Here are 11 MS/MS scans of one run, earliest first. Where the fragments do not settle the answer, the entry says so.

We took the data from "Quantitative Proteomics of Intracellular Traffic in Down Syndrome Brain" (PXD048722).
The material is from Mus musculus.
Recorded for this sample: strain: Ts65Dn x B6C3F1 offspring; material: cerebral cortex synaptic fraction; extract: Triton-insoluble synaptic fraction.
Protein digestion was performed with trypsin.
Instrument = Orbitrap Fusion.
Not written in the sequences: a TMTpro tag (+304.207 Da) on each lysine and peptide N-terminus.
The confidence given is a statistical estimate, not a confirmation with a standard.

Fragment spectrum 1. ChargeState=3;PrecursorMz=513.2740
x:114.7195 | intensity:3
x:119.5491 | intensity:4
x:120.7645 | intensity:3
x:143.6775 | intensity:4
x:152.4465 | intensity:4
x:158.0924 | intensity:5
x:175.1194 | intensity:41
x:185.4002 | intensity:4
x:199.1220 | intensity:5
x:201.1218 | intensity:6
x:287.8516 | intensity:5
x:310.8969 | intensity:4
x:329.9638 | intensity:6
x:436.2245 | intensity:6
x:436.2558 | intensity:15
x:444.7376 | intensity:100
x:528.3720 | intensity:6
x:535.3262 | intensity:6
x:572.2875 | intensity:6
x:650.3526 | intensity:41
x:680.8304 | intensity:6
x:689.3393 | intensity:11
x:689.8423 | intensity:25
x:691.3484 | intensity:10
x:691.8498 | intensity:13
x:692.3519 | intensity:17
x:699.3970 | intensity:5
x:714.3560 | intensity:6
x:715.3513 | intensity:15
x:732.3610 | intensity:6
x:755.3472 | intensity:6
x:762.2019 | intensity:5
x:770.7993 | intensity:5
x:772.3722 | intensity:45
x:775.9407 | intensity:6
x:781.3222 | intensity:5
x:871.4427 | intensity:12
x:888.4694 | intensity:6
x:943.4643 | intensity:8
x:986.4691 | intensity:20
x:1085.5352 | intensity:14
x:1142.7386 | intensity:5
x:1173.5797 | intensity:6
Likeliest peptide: MVDVGGQRSER
Confidence: 0.99
PTMs: only the fixed ones
Formula: C56[13C]7H109N19[15N]2O21S
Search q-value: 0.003
Measured neutral mass: 1536.800 Da
Order taken from the database: V4-E10
Assignments:
  444.7376 y8++
  772.3722 y7-NH3
  175.1194 y1
  650.3526 b3
  986.4691 y9-NH3
  436.2558 b1
  715.3513 y6-NH3
  1085.5352 y10-NH3
  871.4427 y8-NH3
  535.3262 b2
  436.2245 y8-NH3++
  888.4694 y8
  158.0924 y1-NH3

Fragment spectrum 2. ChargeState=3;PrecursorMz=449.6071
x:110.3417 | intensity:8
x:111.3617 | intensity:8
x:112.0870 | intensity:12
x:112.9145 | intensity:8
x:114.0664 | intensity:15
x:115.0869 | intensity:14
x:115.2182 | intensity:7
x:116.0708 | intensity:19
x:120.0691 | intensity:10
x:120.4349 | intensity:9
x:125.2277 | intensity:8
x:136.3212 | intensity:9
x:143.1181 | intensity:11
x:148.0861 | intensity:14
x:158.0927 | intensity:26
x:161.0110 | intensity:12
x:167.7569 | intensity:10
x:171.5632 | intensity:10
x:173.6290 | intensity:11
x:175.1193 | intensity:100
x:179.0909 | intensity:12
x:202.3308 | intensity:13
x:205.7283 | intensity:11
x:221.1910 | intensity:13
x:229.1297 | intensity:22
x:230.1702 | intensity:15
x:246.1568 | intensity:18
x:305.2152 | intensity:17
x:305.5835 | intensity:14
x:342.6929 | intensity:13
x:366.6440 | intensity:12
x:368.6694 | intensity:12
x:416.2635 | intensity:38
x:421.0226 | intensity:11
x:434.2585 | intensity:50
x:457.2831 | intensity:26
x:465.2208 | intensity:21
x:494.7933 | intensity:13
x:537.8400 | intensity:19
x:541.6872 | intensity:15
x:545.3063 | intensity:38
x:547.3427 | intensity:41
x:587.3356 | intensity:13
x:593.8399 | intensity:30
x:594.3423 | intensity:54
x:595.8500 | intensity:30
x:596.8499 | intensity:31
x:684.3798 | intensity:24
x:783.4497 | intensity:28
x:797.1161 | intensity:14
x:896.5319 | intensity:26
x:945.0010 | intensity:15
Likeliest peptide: ELVREGIAR
Confidence: 0.99
PTMs: only the fixed ones
Formula: C52[13C]7H104N16[15N]2O17
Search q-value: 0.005
From protein: Isoaspartyl peptidase/L-asparaginase (Asrgl1, Q8C0M9)
Measured neutral mass: 1345.799 Da
Order taken from the database: V3-R4
Assignments:
  175.1193 y1
  434.2585 b1
  547.3427 b2
  416.2635 y4
  545.3063 y5
  783.4497 y7-NH3
  457.2831 y8++
  896.5319 y8-NH3
  158.0927 y1-NH3
  684.3798 y6-NH3
  229.1297 y2-NH3
  246.1568 y2
  305.2152 tag ion
  494.7933 b6++
  342.6929 y6-NH3++
  112.0870 immonium R-NH3

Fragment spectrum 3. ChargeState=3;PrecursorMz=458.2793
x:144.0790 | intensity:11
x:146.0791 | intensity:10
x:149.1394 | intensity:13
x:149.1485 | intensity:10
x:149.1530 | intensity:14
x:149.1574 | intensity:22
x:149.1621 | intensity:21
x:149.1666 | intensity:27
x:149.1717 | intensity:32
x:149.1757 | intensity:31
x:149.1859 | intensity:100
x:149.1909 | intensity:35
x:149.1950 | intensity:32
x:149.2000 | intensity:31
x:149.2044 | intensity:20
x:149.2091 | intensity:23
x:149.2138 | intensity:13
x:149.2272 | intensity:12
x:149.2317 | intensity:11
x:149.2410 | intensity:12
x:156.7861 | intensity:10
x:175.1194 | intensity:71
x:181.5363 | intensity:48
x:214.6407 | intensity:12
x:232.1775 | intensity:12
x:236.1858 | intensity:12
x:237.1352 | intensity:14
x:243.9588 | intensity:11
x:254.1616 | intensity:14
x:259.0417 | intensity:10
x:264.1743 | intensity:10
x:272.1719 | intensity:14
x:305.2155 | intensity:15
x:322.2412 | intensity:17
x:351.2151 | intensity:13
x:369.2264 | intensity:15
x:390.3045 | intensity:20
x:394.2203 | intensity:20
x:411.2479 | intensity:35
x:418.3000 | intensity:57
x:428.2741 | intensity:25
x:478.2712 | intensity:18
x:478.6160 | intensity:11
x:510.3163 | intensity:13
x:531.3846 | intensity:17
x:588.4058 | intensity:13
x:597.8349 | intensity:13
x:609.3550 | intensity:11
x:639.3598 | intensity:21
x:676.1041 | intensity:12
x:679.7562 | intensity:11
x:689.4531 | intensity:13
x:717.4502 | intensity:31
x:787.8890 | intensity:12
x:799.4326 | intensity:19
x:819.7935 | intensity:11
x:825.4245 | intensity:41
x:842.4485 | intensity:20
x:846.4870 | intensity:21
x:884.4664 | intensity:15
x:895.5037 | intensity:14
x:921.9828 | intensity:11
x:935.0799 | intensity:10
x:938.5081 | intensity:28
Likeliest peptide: LLGEEVPRR
Confidence: 0.99
PTMs: only the fixed ones
Formula: C54[13C]7H106N16[15N]2O17
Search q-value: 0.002
From protein: NAD(+) hydrolase SARM1 (Sarm1, Q6PDS3)
Measured neutral mass: 1371.816 Da
Order taken from the database: P7-R8
Assignments:
  175.1194 y1
  418.3000 b1
  825.4245 y7-NH3
  411.2479 y3-NH3
  717.4502 b4
  938.5081 y8-NH3
  428.2741 y3
  639.3598 y5-NH3
  846.4870 b5
  842.4485 y7
  390.3045 a1
  478.2712 y8++
  531.3846 b2
  305.2155 tag ion
  689.4531 a4
  510.3163 y4-NH3
  588.4058 b3
  214.6407 y3++
  264.1743 y4++

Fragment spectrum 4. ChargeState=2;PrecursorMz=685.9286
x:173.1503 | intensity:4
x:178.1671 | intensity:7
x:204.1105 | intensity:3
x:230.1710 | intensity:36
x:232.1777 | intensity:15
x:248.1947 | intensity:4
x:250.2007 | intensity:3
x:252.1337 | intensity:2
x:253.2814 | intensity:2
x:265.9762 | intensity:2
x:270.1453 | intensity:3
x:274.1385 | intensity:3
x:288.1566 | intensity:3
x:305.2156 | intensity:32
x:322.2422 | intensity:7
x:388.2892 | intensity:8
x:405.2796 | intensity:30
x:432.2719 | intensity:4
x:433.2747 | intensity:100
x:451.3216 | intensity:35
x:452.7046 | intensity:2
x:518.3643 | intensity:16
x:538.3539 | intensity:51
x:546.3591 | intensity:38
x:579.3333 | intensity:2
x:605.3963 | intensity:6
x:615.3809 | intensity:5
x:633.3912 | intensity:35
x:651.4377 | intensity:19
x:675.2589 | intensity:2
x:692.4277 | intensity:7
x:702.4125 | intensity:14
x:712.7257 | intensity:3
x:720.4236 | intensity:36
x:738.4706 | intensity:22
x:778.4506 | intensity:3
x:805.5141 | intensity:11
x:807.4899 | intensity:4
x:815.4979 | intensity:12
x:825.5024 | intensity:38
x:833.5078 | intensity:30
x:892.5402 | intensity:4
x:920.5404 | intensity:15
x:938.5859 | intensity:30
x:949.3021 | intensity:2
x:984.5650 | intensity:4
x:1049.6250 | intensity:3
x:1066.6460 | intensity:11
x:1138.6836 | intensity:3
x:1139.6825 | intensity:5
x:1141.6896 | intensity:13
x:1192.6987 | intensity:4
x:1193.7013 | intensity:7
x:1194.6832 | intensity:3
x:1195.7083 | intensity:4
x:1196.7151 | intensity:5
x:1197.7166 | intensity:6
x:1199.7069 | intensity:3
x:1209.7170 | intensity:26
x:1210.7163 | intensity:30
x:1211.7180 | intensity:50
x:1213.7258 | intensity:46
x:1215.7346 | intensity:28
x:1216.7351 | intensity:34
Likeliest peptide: QLSSLSK
Confidence: 0.99
PTMs: only the fixed ones
Formula: C48[13C]14H109N11[15N]4O18
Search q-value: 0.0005
Measured neutral mass: 1369.843 Da
Order taken from the database: none
Assignments:
  433.2747 b1
  538.3539 y2
  825.5024 y5
  546.3591 b2
  720.4236 b4
  633.3912 b3
  451.3216 y1
  305.2156 tag ion
  833.5078 b5
  405.2796 a1
  938.5859 y6
  738.4706 y4
  651.4377 y3
  518.3643 a2
  920.5404 b6
  702.4125 b4-H2O
  815.4979 b5-H2O
  805.5141 a5
  692.4277 a4
  605.3963 a3
  615.3809 b3-H2O
  892.5402 a6
  807.4899 y5-H2O
  270.1453 int(LSS-H2O)
  288.1566 int(LSS)

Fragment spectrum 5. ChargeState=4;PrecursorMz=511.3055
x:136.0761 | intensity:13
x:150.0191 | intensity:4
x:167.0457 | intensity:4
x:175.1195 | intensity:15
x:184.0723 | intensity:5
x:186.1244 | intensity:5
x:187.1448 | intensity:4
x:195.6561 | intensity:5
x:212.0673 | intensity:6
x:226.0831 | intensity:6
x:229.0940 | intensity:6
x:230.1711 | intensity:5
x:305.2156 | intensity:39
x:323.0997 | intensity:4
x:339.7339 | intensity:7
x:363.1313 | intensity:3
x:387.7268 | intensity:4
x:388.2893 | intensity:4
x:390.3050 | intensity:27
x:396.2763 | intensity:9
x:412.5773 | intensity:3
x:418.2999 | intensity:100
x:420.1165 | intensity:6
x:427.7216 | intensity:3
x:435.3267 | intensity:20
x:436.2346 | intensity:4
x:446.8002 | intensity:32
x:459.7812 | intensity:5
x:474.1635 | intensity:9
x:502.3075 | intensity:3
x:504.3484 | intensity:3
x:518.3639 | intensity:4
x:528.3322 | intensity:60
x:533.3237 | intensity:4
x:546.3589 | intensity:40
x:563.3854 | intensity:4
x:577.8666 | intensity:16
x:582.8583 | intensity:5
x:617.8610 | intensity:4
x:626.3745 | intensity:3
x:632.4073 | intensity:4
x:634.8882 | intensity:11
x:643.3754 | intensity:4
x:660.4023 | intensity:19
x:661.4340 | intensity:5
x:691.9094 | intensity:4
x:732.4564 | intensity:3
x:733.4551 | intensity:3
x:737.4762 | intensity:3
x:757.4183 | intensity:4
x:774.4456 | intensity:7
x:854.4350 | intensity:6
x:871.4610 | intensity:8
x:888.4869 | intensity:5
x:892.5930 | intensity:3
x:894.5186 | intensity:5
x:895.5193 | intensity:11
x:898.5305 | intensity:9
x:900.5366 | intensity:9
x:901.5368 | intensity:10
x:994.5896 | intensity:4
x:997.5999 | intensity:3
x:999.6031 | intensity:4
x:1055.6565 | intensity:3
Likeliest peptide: LQNNNVYTIAKR
Confidence: 0.99
PTMs: only the fixed ones
Formula: C78[13C]14H154N22[15N]4O25
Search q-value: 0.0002
From protein: AP-2 complex subunit beta (Ap2b1, Q9DBG3)
Measured neutral mass: 2041.193 Da
Order taken from the database: A10-K11
Assignments:
  418.2999 b1
  528.3322 y6++
  546.3589 b2
  305.2156 tag ion
  446.8002 y5++
  390.3050 a1
  660.4023 b3
  577.8666 y7++
  175.1195 y1
  136.0761 immonium Y
  634.8882 y8++
  396.2763 y4++
  871.4610 b5-NH3
  339.7339 y3++
  774.4456 b4
  229.0940 int(NN)
  661.4340 y3-NH3
  888.4869 b5
  757.4183 b4-NH3
  691.9094 y9++
  643.3754 b3-NH3
  632.4073 a3
  518.3639 a2
  1055.6565 y6
  626.3745 y8-NH3++
  504.3484 int(AK)
  892.5930 y5

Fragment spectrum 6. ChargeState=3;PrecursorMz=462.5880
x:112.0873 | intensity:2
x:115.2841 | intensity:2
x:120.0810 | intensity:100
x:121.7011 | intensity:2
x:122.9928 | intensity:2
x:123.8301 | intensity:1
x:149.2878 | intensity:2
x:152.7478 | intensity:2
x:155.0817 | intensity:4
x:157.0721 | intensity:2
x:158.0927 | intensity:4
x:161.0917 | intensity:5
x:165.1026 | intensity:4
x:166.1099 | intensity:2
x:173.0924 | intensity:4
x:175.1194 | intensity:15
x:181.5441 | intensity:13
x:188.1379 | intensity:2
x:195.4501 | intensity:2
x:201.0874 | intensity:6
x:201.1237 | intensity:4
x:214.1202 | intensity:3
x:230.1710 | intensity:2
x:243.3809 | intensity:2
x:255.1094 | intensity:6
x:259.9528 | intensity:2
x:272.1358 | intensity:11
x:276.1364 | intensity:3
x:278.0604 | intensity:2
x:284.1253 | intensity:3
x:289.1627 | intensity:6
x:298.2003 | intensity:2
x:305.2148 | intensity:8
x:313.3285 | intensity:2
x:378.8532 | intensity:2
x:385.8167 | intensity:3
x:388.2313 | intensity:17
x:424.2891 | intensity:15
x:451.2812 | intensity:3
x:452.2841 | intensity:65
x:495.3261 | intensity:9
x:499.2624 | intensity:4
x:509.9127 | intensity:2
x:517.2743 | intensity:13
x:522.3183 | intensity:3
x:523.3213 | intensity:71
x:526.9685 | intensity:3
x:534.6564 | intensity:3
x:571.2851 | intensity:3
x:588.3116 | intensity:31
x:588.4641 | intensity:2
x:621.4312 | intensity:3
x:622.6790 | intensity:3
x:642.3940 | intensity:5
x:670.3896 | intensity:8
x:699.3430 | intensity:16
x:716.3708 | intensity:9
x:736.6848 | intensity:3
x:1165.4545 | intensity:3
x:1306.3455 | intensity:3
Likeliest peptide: FAFQAEVNR
Confidence: 0.99
PTMs: only the fixed ones
Formula: C57[13C]7H97N15[15N]2O17
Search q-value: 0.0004
From protein: Endoplasmin (Hsp90b1, P08113)
Measured neutral mass: 1384.742 Da
Order taken from the database: none
Assignments:
  120.0810 immonium F
  523.3213 b2
  452.2841 b1
  588.3116 y5
  388.2313 y3
  699.3430 y6-NH3
  175.1194 y1
  424.2891 a1
  517.2743 y4
  272.1358 y2-NH3
  716.3708 y6
  495.3261 a2
  670.3896 b3
  305.2148 tag ion
  289.1627 y2
  201.0874 int(AE)
  642.3940 a3
  499.2624 y4-H2O
  158.0927 y1-NH3
  173.0924 int(AE-CO)
  276.1364 int(FQ)
  214.1202 int(VN)
  571.2851 y5-NH3
  112.0873 immonium R-NH3

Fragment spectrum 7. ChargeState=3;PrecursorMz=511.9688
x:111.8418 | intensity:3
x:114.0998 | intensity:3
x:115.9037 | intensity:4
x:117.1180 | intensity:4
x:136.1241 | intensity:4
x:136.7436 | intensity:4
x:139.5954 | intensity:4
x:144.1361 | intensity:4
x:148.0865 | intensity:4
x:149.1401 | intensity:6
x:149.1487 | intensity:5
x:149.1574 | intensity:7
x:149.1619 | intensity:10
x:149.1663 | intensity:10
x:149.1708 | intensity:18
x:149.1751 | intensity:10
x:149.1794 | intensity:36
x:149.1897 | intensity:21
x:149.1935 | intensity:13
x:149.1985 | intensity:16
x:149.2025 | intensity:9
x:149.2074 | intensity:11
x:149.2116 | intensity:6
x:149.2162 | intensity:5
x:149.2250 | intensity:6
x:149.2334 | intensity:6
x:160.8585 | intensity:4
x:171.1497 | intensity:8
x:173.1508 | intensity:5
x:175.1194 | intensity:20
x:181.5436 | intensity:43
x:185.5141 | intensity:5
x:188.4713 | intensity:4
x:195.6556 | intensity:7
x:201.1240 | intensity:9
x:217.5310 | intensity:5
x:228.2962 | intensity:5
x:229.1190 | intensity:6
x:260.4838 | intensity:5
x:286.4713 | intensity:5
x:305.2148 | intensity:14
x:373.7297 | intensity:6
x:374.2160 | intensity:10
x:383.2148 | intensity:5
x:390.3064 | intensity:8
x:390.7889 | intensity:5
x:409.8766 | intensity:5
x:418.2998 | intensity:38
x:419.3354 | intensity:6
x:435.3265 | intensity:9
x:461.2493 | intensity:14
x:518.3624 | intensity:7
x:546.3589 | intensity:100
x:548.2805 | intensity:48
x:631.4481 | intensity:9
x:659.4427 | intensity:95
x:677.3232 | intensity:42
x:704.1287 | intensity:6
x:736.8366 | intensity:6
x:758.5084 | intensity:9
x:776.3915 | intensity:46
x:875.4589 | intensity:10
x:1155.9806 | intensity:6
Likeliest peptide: LQLVVESSAQR
Confidence: 0.99
PTMs: only the fixed ones
Formula: C60[13C]7H117N17[15N]2O21
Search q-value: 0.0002
From protein: Coiled-coil domain-containing protein 22 (Ccdc22, Q9JIG7)
Measured neutral mass: 1532.885 Da
Order taken from the database: A9-Q10
Assignments:
  546.3589 b2
  659.4427 b3
  548.2805 y5
  776.3915 y7
  677.3232 y6
  418.2998 b1
  175.1194 y1
  461.2493 y4
  305.2148 tag ion
  875.4589 y8
  374.2160 y3
  758.5084 b4
  631.4481 a3
  201.1240 int(VE-CO)
  390.3064 a1
  518.3624 a2
  229.1190 int(VE)

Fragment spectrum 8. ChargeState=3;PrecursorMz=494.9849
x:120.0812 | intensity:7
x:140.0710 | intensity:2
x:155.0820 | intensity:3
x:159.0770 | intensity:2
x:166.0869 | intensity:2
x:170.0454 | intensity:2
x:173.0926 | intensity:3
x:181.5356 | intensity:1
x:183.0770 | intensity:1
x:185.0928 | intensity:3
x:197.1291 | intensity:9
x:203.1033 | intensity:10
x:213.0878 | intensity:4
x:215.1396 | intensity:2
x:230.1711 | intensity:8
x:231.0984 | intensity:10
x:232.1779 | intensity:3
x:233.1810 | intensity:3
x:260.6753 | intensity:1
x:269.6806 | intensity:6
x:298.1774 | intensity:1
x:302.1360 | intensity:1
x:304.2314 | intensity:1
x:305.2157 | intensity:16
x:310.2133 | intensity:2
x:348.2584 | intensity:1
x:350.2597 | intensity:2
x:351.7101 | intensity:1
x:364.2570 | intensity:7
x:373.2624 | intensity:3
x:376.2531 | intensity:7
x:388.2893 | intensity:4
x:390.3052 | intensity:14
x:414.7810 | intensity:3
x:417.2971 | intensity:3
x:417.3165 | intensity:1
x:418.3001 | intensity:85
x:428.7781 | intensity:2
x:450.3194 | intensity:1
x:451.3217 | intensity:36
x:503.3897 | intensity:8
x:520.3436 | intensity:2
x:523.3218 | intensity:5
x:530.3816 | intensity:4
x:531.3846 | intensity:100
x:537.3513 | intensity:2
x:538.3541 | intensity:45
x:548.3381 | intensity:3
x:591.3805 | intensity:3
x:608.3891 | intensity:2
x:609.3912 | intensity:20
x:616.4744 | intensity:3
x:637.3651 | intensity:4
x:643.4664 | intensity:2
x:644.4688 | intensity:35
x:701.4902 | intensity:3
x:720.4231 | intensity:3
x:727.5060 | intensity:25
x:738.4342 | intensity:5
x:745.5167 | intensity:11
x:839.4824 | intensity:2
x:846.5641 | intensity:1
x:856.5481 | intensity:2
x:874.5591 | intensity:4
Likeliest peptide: LILTEASK
Confidence: 0.99
PTMs: only the fixed ones
Formula: C55[13C]14H121N11[15N]4O19
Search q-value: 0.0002
From protein: DnaJ homolog subfamily C member 11 (Dnajc11, Q5U458)
Measured neutral mass: 1481.933 Da
Order taken from the database: none
Assignments:
  531.3846 b2
  418.3001 b1
  538.3541 y2
  451.3217 y1
  644.4688 b3
  727.5060 b4-H2O
  609.3912 y3
  305.2157 tag ion
  390.3052 a1
  745.5167 b4
  231.0984 int(TE)
  203.1033 int(TE-CO)
  197.1291 int(LT-H2O)
  503.3897 a2
  269.6806 y2++
  738.4342 y4
  213.0878 int(TE-H2O)
  874.5591 b5
  591.3805 y3-H2O
  616.4744 a3
  720.4231 y4-H2O
  839.4824 y5
  520.3436 y2-H2O
  159.0770 int(AS)
  856.5481 b5-H2O
  215.1396 int(LT)
  302.1360 int(TEA)
  260.6753 y2-H2O++
  846.5641 a5

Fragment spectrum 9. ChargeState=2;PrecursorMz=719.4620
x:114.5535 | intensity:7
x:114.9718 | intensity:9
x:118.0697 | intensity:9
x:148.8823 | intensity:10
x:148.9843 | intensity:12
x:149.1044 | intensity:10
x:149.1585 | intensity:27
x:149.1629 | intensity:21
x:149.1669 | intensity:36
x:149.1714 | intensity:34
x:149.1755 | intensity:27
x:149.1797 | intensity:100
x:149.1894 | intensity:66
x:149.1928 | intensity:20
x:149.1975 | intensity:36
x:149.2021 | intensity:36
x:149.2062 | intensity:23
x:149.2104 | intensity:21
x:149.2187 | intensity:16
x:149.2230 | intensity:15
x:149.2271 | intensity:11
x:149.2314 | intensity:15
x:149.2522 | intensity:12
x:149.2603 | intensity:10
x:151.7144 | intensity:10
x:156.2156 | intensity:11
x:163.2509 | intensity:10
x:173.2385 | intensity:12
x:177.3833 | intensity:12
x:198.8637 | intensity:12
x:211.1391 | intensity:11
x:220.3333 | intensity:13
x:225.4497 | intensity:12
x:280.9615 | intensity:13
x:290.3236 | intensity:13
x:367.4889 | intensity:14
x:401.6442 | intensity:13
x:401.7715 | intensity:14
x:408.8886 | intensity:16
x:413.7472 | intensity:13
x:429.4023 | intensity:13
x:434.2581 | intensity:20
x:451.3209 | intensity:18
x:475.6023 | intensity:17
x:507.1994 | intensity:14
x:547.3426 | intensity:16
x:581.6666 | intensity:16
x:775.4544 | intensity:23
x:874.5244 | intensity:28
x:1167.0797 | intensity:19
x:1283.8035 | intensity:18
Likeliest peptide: ELVEVIK
Confidence: 0.60
Next best: ELVEVLK - 0.30
Leucine and isoleucine cannot be told apart here.
Measured neutral mass: 1436.909 Da
Assignments (top candidate):
  874.5244 b5
  775.4544 b4
  434.2581 b1
  451.3209 y1
  547.3426 b2

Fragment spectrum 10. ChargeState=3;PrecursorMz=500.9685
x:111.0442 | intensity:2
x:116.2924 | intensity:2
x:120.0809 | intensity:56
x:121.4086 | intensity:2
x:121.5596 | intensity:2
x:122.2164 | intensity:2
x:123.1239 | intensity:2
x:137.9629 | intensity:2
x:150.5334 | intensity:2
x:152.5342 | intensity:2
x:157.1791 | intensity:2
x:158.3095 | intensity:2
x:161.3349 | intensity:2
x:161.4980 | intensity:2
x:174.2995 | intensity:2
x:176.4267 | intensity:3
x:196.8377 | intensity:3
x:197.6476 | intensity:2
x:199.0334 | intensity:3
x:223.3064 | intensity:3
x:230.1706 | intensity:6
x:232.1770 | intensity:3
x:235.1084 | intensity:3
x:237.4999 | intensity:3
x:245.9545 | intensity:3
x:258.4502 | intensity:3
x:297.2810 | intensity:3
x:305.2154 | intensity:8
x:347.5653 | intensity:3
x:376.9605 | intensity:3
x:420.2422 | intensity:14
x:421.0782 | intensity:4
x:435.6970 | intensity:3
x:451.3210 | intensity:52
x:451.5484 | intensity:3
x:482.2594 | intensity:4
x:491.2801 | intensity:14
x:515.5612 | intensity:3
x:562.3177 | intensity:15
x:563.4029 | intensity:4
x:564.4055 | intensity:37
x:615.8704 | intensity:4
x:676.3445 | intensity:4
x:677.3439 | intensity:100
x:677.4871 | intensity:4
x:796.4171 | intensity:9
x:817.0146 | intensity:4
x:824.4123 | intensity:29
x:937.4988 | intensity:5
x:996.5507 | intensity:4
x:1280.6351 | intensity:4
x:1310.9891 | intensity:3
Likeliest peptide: DAADFLLK
Confidence: 0.99
PTMs: only the fixed ones
Formula: C57[13C]14H115N11[15N]4O19
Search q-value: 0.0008
From protein: Death-associated protein kinase 1 (Dapk1, Q80YE7)
Measured neutral mass: 1499.884 Da
Order taken from the database: none
Assignments:
  677.3439 b4
  120.0809 immonium F
  451.3210 y1
  564.4055 y2
  824.4123 b5
  562.3177 b3
  420.2422 b1
  491.2801 b2
  796.4171 a5
  305.2154 tag ion
  937.4988 b6
  677.4871 y3

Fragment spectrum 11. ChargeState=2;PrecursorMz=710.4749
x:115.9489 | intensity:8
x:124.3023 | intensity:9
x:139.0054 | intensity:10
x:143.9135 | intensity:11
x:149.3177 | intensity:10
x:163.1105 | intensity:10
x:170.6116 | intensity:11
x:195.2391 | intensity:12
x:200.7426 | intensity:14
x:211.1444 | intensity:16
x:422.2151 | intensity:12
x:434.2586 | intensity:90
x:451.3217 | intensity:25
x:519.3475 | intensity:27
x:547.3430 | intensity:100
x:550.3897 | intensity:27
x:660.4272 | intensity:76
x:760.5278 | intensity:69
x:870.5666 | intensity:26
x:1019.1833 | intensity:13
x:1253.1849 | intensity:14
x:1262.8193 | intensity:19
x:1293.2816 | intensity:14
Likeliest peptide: EILPLVK
Confidence: 0.99
PTMs: only the fixed ones
Formula: C55[13C]14H120N10[15N]4O16
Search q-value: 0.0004
From protein: Serine/threonine-protein phosphatase 4 regulatory subunit 4 (Ppp4r4, Q8C0Y0)
Measured neutral mass: 1418.935 Da
Order taken from the database: P4-L5
Assignments:
  547.3430 b2
  434.2586 b1
  660.4272 b3
  760.5278 y4
  519.3475 a2
  550.3897 y2
  870.5666 b5
  451.3217 y1
  211.1444 int(LP)